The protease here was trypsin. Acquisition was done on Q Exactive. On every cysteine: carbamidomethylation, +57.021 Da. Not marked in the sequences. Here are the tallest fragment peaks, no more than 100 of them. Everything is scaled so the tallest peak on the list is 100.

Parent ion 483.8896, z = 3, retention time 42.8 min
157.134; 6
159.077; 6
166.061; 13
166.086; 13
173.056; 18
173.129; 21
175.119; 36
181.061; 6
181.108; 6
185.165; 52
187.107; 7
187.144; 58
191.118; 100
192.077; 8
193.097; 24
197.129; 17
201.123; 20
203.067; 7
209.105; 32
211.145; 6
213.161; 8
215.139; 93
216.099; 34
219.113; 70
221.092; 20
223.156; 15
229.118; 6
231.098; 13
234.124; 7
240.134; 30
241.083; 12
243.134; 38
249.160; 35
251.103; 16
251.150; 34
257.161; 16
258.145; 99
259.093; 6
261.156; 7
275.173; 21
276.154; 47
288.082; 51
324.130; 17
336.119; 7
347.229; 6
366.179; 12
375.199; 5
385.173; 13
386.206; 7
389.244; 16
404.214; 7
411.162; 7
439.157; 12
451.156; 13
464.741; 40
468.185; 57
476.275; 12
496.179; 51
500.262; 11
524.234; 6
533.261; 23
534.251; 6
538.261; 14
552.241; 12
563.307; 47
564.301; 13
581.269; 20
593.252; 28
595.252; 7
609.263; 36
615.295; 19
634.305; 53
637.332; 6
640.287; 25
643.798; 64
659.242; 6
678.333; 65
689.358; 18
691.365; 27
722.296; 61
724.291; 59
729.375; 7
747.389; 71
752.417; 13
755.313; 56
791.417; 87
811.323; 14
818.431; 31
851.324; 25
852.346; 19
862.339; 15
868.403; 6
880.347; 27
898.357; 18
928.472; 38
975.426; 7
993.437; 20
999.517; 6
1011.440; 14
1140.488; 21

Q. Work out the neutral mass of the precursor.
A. 1448.647 Da, where the mass equals 3 times (m/z − 1.00728).

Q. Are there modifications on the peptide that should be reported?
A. None.

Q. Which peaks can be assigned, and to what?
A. 193.097: a2; 221.092: b2; 258.145: y2-H2O; 276.154: y2; 288.082: internal GDD; 324.130: internal DAH; 336.119: b3; 366.179: internal HLD; 389.244: y3; 439.157: internal DDAH; 464.741: y8++; 476.275: y4; 500.262: y9++; 563.307: y5; 615.295: y11++; 643.798: y12++; 659.242: b6; 678.333: y6; 791.417: y7; 928.472: y8; 999.517: y9

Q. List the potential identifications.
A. {"YGDDAHLDSSLEK": "99%"}